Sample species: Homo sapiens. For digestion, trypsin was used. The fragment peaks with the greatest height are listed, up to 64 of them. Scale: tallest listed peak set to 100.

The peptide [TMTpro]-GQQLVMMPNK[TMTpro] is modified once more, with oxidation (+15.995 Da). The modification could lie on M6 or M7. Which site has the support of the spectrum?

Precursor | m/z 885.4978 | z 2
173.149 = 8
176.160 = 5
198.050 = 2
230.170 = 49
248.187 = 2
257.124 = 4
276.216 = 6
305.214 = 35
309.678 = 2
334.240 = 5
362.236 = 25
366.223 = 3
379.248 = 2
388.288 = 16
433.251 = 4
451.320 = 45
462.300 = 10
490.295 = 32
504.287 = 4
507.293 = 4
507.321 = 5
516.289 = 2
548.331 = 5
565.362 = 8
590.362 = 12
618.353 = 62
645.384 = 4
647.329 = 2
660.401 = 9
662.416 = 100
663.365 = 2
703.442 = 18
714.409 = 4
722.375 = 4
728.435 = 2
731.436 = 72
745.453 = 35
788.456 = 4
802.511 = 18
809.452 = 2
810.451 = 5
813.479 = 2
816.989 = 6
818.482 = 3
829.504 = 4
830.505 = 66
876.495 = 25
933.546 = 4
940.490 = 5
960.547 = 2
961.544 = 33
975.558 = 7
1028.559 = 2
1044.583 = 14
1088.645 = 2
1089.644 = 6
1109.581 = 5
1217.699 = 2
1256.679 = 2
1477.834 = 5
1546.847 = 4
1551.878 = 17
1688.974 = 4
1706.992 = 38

The modified site is M7, giving [TMTpro]-GQQLVMM[Oxidation]PNK[TMTpro]. Checked against y4 at 809.452 and b6 at 961.544: M7 fits, no fit for M6.

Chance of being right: 99%
Fragment annotation: 257.124 = internal QQ, 305.214 = intact tag, 334.240 = a1, 362.236 = b1, 451.320 = y1, 462.300 = a2, 490.295 = b2, 548.331 = y2-NH3, 565.362 = y2, 590.362 = a3, 618.353 = b3, 645.384 = y3-NH3, 662.416 = y3, 703.442 = a4, 714.409 = b4-NH3, 731.436 = b4, 745.453 = y4-CH4SO, 802.511 = a5, 809.452 = y4, 813.479 = b5-NH3, 830.505 = b5, 876.495 = p-H2O++, 933.546 = a6, 940.490 = y5, 961.544 = b6, 975.558 = y6-CH4SO, 1044.583 = b7-CH4SO, 1088.645 = y7-CH4SO